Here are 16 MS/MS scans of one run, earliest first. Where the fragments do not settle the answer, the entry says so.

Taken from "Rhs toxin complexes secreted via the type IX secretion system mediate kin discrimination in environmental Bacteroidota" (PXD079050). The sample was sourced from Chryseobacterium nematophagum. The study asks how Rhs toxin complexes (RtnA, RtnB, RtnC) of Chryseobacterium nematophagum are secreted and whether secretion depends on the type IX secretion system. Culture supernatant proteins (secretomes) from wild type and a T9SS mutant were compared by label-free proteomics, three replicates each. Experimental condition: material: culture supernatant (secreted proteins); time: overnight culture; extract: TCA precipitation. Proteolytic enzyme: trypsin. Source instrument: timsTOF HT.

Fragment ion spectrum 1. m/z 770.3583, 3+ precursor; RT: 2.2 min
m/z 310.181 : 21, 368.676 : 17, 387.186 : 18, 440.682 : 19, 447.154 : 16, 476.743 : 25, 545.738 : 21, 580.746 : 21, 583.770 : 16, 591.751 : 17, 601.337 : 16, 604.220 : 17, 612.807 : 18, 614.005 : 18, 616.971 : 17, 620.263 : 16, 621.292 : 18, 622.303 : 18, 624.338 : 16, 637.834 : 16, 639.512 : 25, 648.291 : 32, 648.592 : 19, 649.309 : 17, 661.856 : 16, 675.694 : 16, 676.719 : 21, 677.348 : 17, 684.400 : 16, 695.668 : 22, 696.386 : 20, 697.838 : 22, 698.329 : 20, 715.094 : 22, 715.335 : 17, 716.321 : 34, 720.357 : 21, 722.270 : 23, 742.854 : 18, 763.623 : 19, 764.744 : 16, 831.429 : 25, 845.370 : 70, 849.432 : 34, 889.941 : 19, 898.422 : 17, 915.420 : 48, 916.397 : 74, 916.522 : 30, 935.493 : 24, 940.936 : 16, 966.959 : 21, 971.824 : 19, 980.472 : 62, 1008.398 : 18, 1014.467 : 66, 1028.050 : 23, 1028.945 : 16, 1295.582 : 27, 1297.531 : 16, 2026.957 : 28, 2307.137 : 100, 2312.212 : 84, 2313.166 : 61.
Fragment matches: y2 310.181; b6^2 368.676; b10^2 583.770; b11^2 648.291; b12^2 697.838; y6 715.335; b7-H2O 831.429; b7 849.432; y8 915.420; b8 980.472; b11 1295.582
Interpretation: KDESIYLMGEEVAEYNGAYK (90%)
Modifications: none | Chemical formula: C102H153N23O36S | Share of listed intensity explained: 19%

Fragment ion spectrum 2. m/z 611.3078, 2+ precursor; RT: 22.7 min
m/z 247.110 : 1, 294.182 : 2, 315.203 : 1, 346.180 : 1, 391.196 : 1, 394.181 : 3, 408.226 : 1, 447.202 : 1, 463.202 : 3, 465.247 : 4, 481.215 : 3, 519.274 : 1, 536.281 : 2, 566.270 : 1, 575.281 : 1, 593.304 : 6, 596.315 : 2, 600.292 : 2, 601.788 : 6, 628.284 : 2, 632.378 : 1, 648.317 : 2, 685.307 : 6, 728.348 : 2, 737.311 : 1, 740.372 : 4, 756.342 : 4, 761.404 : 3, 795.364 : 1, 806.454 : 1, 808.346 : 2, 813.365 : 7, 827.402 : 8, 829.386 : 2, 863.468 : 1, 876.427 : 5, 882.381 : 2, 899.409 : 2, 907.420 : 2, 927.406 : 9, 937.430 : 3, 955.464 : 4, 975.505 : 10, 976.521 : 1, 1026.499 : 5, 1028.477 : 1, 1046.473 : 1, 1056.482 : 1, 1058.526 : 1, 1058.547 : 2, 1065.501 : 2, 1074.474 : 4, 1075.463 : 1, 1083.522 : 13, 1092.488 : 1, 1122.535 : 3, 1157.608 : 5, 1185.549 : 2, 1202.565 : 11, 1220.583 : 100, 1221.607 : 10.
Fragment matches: b2 247.110; b3 346.180; y4 519.274; y5 648.317; y6 761.404; y7 876.427; y8 975.505; y9 1122.535; p 1221.607
Interpretation: VM[+15.9949]VDLEDEKK (90%)
Modifications: oxidation on M2 | Chemical formula: C51H88N12O20S | Share of listed intensity explained: 13%
Probable co-eluting peptide: HGAQSFGAGNFK (2+, m/z 610.80): y2 294.182; b4 394.181; y3 408.226; y4 465.247; b5 481.215; y5 536.281; y6 593.304; b6 628.284; b7 685.307; y7 740.372; b8 756.342; b9 813.365; y8 827.402; b10 927.406; y9 955.464; y10 1026.499; b11 1074.474; y11 1083.522

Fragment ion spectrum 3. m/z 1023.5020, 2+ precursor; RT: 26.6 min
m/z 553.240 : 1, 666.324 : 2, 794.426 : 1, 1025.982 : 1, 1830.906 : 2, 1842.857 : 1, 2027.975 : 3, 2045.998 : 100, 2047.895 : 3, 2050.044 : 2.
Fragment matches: b5 553.240; b6 666.324; b7 794.426; y17 1830.906; b17 1842.857; p 2045.998
Interpretation: SQHEALKSSLDAC[+57.0215]LSNTGK (90%)
Modifications: carbamidomethylation on C13 | Chemical formula: C83H140N26O32S | Share of listed intensity explained: 93%

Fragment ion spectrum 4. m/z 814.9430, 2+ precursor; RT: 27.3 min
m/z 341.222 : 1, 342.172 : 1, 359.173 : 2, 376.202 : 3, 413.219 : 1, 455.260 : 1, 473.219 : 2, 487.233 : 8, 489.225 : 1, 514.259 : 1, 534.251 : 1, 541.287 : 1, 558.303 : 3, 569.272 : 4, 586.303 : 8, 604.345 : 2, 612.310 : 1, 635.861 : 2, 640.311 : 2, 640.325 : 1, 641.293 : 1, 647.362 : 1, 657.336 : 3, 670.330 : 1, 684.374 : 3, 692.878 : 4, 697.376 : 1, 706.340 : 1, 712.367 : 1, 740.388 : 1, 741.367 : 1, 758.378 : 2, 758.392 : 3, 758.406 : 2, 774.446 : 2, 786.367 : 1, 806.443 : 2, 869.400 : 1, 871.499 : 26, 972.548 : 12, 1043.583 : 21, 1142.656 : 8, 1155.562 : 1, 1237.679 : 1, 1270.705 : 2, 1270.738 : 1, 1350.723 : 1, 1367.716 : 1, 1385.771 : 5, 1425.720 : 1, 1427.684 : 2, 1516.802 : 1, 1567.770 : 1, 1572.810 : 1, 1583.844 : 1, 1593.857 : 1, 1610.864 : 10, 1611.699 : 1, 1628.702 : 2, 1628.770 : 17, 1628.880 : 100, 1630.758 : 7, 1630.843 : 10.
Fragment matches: b3 359.173; int MNQV 473.219; b4 487.233; a5 558.303; b5-NH3 569.272; b5 586.303; y5 604.345; y12^2 635.861; b6-NH3 640.311; b6 657.336; y13-NH3^2 684.374; y13^2 692.878; b7-H2O 740.388; b7-NH3 741.367; b7 758.392; y14^2 758.406; y7 774.446; p-NH3^2 806.443; y8 871.499; y9 972.548; y10 1043.583; y11 1142.656; y12 1270.705; y13-NH3 1367.716; p 1628.880
Interpretation: LMNQVATPAVETAKR (99%)
Modifications: none | Chemical formula: C69H121N21O22S | Share of listed intensity explained: 71%

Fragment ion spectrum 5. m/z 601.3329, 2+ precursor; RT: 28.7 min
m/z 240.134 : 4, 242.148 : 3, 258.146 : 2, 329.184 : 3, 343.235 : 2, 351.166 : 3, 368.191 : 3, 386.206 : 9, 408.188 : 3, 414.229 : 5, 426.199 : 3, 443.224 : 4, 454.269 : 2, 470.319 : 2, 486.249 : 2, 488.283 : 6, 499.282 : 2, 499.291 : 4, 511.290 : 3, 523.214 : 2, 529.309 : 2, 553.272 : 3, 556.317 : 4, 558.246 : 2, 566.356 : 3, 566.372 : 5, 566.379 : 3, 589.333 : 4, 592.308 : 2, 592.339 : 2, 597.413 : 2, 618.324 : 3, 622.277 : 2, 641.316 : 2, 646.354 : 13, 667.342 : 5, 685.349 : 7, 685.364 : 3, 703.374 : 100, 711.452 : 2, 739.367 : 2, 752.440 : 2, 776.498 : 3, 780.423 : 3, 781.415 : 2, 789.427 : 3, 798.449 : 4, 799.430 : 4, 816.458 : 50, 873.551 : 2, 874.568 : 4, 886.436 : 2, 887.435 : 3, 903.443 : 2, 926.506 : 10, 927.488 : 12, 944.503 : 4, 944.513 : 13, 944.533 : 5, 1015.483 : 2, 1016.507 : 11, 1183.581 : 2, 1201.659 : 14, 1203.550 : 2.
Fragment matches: b3-H2O 240.134; b3 258.146; int SLQ 329.184; b4-H2O 368.191; b4 386.206; int TNIN 443.224; y4 488.283; b5 499.291; y10^2 529.309; b6 556.317; y5 589.333; y6 646.354; y7-H2O 685.364; y7 703.374; y8-H2O 798.449; y8-NH3 799.430; y8 816.458; y9-H2O 926.506; y9-NH3 927.488; y9 944.513; p 1201.659
Interpretation: GSLQIGGTNINK (99%)
Modifications: none | Chemical formula: C50H88N16O18 | Share of listed intensity explained: 68%

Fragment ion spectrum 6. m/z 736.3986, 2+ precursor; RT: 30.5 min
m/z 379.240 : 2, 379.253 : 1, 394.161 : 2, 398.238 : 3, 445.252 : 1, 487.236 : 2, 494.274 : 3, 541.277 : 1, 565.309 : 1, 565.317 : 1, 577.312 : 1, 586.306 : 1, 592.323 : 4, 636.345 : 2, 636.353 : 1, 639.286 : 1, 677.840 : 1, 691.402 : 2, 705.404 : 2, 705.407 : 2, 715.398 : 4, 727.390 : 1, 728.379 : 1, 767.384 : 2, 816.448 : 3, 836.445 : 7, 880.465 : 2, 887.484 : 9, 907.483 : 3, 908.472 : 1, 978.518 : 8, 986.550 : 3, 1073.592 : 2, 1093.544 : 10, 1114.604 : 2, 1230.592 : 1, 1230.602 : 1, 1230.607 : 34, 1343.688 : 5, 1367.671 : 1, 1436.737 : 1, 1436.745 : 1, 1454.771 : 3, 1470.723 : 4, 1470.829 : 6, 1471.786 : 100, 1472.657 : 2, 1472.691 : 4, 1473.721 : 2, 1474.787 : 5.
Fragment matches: b3 379.240; y4 445.252; b4 494.274; b10-NH3^2 541.277; b5 565.309; y5 592.323; b6 636.345; y6 705.404; p-H2O^2 727.390; b7 767.384; y7 836.445; b8 880.465; y8 907.483; y9 978.518; y10 1093.544; y11 1230.607; y12 1343.688; p 1471.786
Interpretation: KIHDAAMLFAQAR (99%)
Modifications: none | Chemical formula: C65H106N20O17S | Share of listed intensity explained: 70%
Probable co-eluting peptide: LMNQVATPAVETAK (2+, m/z 736.90): b4 487.236; y7 715.398; y8 816.448; y9 887.484; y10 986.550; y11 1114.604

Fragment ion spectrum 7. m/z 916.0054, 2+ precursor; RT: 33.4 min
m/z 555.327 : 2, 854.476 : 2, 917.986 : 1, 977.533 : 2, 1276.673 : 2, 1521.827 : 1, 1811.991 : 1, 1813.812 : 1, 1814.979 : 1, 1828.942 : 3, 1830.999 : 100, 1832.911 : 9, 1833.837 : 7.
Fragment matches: b6 555.327; b9 854.476; y8 977.533; y11 1276.673; b15 1521.827; p 1830.999
Interpretation: KVGGVNPTTPIQTIDYK (60%)

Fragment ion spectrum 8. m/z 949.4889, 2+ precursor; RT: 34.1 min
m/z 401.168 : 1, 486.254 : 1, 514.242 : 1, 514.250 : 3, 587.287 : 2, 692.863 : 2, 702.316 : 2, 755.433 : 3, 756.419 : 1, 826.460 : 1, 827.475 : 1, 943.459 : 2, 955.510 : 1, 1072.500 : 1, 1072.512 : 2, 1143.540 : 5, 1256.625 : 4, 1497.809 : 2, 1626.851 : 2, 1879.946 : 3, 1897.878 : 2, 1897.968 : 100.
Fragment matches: b4 401.168; a5 486.254; b5 514.250; y5 587.287; y12^2 692.863; y6 702.316; b7 755.433; b8 826.460; y8 943.459; b9 955.510; y9 1072.500; y10 1143.540; y11 1256.625; y13 1497.809; y14 1626.851; p 1897.968
Interpretation: AAEELKIAEQLDSNNPR (99%)
Modifications: none | Chemical formula: C79H132N24O30 | Share of listed intensity explained: 92%

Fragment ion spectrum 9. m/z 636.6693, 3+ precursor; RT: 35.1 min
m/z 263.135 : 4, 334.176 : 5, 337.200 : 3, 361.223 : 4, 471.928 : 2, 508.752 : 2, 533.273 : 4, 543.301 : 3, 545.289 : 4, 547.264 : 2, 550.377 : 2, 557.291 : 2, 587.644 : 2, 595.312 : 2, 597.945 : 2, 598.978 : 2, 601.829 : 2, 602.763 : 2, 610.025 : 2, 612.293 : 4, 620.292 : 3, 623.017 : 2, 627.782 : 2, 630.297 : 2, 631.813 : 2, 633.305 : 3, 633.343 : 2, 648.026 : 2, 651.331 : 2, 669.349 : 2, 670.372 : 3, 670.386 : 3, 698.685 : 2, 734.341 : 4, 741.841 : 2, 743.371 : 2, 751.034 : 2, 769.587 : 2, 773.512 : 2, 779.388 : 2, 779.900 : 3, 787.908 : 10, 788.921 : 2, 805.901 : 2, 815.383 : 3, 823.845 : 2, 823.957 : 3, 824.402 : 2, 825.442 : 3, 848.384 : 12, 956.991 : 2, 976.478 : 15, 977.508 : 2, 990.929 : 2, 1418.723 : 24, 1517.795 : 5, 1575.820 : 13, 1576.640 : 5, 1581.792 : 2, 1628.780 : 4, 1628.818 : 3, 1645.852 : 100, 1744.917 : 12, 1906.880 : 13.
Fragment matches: b2 263.135; b3 334.176; y3 361.223; y5 533.273; y10^2 545.289; y11^2 601.829; y6 620.292; y7 734.341; y15-NH3^2 779.388; y15^2 787.908; y8 848.384; y9 976.478; y13 1418.723; y14 1517.795; y16-NH3 1628.818; y16 1645.852; y17 1744.917
Interpretation: YVAGVTDIIKNNSGDSVR (99%)
Modifications: none | Chemical formula: C81H134N24O29 | Share of listed intensity explained: 63%

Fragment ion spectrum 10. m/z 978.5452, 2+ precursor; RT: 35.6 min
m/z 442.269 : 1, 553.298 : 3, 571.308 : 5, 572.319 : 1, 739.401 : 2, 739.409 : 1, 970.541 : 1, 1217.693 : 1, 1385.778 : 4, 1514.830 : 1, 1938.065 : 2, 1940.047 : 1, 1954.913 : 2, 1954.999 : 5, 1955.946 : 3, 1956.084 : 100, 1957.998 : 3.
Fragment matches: b4 442.269; b5-H2O 553.298; b5 571.308; b7 739.401; y11 1217.693; y13 1385.778; y14 1514.830; p 1956.084
Interpretation: ALEKEPAPFEASIANLKK (60%)

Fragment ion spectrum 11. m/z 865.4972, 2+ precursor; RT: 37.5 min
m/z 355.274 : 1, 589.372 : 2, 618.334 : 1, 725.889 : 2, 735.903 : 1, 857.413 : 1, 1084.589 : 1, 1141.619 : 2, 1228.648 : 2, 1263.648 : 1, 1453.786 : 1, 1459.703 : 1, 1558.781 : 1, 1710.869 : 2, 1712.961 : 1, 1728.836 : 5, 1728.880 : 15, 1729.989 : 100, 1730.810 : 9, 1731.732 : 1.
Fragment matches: b3 355.274; b5 589.372; y5 618.334; b13^2 735.903; y9 1084.589; y10 1141.619; y11 1228.648; b13-NH3 1453.786; p 1729.989
Interpretation: KLIFSGPQLQEQTIK (90%)
Modifications: none | Chemical formula: C79H132N20O23 | Share of listed intensity explained: 74%

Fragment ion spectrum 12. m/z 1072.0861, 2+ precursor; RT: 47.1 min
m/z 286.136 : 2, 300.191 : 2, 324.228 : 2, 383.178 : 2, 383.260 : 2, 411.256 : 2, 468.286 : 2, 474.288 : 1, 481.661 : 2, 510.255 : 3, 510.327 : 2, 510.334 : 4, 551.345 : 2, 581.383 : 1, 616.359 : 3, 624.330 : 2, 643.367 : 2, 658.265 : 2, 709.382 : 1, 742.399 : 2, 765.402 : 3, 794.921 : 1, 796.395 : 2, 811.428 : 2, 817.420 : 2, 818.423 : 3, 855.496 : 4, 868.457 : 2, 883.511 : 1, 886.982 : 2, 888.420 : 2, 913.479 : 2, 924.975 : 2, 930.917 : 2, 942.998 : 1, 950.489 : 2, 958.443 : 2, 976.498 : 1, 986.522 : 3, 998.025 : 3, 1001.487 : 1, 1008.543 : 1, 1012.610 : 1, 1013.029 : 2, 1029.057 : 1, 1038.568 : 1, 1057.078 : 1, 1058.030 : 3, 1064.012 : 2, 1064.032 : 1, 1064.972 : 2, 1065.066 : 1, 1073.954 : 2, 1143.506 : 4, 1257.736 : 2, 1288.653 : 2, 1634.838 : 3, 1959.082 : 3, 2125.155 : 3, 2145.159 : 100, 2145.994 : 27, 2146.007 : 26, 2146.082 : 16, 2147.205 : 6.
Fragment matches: b4 411.256; b5 510.327; y5 616.359; y14^2 817.420; y8 855.496; b11 1288.653; y17 1959.082
Interpretation: SPLLVAC[+57.0215]DIYRPAAIDQLK (90%)
Modifications: carbamidomethylation on C7 | Chemical formula: C96H159N25O28S | Share of listed intensity explained: 5%

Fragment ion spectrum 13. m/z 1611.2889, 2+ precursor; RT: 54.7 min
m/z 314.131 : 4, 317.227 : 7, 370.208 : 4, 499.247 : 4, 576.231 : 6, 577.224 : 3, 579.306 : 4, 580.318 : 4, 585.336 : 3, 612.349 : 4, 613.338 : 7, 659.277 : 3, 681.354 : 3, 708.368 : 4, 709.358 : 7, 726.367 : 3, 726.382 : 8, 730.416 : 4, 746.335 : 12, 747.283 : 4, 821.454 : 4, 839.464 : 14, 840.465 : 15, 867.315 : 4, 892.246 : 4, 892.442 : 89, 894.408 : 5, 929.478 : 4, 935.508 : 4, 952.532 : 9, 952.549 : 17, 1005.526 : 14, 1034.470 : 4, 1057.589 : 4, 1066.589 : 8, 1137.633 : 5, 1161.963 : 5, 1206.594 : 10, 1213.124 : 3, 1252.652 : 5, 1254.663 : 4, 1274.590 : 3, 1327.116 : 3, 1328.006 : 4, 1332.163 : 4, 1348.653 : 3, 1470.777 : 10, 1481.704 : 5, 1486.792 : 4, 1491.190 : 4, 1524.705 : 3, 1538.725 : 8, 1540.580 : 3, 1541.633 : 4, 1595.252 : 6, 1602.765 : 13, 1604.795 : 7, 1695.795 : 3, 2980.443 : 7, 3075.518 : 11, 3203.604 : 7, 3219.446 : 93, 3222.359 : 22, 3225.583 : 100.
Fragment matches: int QQI 370.208; b4 499.247; int PSEFD 576.231; y5 579.306; y6 708.368; b6-NH3 709.358; b6 726.382; b7-H2O 821.454; b7 839.464; b7 13C 840.465; y8 892.442; b8-NH3 935.508; b8 952.549; y9 1005.526; y20-NH3^2 1034.470; b9 1066.589; b10 1137.633; y11 1206.594; b11 1252.652; b13 1470.777; y28-NH3^2 1481.704; p-NH3^2 1602.765
Interpretation: IEQQINILNADFAGTNSDASNIPSEFDAVK (90%)
Modifications: none | Chemical formula: C139H217N37O51 | Share of listed intensity explained: 39%

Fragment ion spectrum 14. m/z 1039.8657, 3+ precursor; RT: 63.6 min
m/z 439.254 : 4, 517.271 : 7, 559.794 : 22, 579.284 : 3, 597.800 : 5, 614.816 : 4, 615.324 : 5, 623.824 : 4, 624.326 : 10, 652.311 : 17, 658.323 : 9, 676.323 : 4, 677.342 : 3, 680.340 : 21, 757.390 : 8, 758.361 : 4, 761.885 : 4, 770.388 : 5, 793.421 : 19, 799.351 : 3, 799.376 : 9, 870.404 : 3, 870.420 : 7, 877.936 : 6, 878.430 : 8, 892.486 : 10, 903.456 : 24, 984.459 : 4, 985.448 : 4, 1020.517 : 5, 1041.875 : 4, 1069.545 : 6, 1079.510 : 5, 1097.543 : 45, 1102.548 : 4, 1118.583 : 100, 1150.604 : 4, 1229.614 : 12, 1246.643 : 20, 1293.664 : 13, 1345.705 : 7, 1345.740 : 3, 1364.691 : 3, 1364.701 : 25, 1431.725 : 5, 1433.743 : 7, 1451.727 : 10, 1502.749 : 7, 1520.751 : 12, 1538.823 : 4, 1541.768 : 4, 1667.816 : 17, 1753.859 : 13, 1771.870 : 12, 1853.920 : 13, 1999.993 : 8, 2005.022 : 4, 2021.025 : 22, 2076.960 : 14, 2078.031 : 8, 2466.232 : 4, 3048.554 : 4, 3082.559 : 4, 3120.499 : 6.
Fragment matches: int PEVL 439.254; y6 517.271; y11^2 559.794; y12-H2O^2 614.816; y12^2 623.824; b7 652.311; y7 680.340; y8 793.421; b8 799.376; b9 870.420; y9 892.486; b10 984.459; a11 1069.545; b11 1097.543; y11 1118.583; y12-NH3 1229.614; y12 1246.643; b13 1293.664; y13 1345.705; b14 1364.701; b15 1451.727; b16-H2O 1520.751; b17-H2O 1667.816; y17 1753.859; b19-H2O 1853.920; b20 1999.993; y20 2021.025; y24 2466.232
Interpretation: AGFYGGVFANIPVASSFSVQPEVLYNGAGAK (99%)
Modifications: none | Chemical formula: C145H213N35O42 | Share of listed intensity explained: 68%

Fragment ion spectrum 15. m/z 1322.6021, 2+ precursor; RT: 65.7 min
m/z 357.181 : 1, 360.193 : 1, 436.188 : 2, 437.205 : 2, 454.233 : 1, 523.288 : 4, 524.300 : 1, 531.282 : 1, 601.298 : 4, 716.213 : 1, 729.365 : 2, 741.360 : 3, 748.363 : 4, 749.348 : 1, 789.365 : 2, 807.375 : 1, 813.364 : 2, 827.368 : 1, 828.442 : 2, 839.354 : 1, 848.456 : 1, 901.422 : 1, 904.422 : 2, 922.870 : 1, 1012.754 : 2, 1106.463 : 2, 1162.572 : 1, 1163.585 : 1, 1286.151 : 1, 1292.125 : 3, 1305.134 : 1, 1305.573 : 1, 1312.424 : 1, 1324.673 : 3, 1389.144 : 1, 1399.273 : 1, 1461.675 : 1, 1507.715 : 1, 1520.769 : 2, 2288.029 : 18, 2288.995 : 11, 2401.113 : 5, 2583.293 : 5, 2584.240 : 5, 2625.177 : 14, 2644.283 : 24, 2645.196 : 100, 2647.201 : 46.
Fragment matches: b3 357.181; b4-NH3 437.205; b4 454.233; y4 523.288; b5 601.298; y6 741.360; b6 748.363; y7 904.422; y9 1106.463; y19 2288.029; y20 2401.113
Interpretation: QDIPFFGFTDEQISDYMSNVYK (90%)
Modifications: none | Chemical formula: C121H170N26O39S | Share of listed intensity explained: 16%

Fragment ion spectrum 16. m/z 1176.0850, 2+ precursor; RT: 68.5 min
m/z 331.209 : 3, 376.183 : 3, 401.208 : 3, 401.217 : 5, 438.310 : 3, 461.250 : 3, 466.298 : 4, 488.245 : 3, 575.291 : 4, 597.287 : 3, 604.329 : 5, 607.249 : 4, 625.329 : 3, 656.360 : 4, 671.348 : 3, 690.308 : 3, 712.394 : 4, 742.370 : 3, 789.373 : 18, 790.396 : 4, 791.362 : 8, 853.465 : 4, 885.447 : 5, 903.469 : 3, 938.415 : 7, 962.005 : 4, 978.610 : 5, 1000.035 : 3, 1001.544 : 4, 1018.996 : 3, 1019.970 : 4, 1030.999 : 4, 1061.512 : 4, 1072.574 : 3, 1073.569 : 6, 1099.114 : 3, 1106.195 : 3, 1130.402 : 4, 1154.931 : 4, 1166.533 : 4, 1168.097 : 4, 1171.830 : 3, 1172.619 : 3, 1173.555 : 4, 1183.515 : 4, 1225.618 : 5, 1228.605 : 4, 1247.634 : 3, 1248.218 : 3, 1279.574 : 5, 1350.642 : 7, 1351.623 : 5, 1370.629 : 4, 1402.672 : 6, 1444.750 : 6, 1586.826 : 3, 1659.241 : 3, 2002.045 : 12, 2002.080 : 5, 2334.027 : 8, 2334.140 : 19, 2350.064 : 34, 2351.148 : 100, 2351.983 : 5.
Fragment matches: b3 376.183; y3 401.217; y4 488.245; b6 575.291; b7 690.308; b8 789.373; y7 791.362; y8 938.415; b10 1001.544; b11 1072.574; b13-H2O 1225.618; y12 1279.574; y13 1350.642; p 2351.148
Interpretation: LFDAGADVLVAGNAVFSSESPER (90%)
Modifications: none | Chemical formula: C103H159N27O36 | Share of listed intensity explained: 41%